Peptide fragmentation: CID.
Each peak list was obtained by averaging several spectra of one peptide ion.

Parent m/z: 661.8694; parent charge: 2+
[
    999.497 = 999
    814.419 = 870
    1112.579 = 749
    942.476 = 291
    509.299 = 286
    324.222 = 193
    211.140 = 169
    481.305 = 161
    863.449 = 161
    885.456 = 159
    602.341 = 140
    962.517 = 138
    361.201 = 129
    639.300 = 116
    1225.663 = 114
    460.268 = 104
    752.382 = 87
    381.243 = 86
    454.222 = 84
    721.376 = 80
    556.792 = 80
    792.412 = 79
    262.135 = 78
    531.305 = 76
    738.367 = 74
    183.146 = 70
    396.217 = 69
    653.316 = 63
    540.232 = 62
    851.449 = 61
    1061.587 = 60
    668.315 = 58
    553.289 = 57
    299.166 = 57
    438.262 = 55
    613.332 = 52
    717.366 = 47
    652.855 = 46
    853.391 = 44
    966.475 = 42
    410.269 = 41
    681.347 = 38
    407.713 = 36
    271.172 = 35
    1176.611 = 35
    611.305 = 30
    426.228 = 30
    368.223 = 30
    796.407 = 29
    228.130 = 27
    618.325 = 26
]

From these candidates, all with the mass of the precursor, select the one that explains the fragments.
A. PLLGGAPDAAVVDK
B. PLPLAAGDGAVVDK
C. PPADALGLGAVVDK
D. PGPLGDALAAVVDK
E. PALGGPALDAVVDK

Best fit: A

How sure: 99%
Matched peaks: y11 (999.50), y8 (814.42), y12 (1112.58), y10 (942.48), b6 (509.30), b3 (324.22), b2 (211.14), a6 (481.31), b10 (863.45), y9 (885.46), y6 (602.34), b11 (962.52), y3 (361.20), y13 (1225.66), y4 (460.27), b4 (381.24), int(PDAAV) (454.22), b8 (721.38), y12^2 (556.79), b9 (792.41), y2 (262.14), y5 (531.31), a2 (183.15), b12 (1061.59), int(PDAAVV) (553.29), int(LGGA) (299.17), b5 (438.26), y13^2 (613.33), y7 (717.37), precursor-H2O^2 (652.86), a5 (410.27), y8^2 (407.71), b13 (1176.61), y8-H2O (796.41), int(LGG) (228.13)